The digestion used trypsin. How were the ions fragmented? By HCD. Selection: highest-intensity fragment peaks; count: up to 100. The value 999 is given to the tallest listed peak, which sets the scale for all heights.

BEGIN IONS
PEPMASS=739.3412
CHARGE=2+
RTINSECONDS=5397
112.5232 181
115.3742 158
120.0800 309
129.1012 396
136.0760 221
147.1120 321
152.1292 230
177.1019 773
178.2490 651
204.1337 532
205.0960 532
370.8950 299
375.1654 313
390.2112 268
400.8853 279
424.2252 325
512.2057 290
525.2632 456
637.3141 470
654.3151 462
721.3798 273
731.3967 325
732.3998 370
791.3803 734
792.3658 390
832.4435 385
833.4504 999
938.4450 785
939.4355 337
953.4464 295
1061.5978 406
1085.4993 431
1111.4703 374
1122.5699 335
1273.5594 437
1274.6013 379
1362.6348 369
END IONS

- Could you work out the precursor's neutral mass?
  Taking the proton mass 1.00728 off the m/z and then multiplying by 2 gives 1476.668 Da.

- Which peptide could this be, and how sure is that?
  GFSTFFHETGYGK (0.99)

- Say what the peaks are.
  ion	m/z
y8	938.4450
a2	177.1019
y7	791.3803
b2	205.0960
y2	204.1337
y6	654.3151
y5	525.2632
y11	1273.5594
y9	1085.4993
y1-H2O	129.1012
b10	1111.4703
y4	424.2252
y1	147.1120
b4-H2O	375.1654
Imm-F	120.0800
Imm-Y	136.0760

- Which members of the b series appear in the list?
  b2 and b10.

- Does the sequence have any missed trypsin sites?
  No, none.

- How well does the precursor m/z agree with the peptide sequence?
  Calc. m/z 739.3410, error +0.3 ppm.